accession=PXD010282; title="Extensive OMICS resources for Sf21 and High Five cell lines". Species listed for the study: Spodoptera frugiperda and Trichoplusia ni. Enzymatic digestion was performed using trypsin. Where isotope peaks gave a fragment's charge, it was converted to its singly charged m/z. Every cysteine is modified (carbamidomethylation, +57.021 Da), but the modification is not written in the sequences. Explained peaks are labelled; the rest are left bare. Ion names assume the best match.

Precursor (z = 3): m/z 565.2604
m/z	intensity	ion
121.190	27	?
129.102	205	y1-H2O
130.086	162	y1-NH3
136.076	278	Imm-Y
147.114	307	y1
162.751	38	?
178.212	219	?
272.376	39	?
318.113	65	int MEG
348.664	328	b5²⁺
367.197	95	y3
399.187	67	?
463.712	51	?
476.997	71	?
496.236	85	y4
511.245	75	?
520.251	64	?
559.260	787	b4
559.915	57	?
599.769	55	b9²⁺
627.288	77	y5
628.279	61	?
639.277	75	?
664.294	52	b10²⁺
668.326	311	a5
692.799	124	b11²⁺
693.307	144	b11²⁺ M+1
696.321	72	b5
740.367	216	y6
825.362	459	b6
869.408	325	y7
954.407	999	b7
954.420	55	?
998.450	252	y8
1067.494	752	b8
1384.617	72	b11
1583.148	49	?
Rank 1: RTWDHEELMEGYK - confident, 99%
Calculated monoisotopic mass: 1692.7566 Da
Mass error: +1.6 ppm
Cleavages seen: 9 of 12
Measured neutral mass: 1692.759 Da
Specificity: one end was not made by the enzyme
Order taken from the database: R1-D4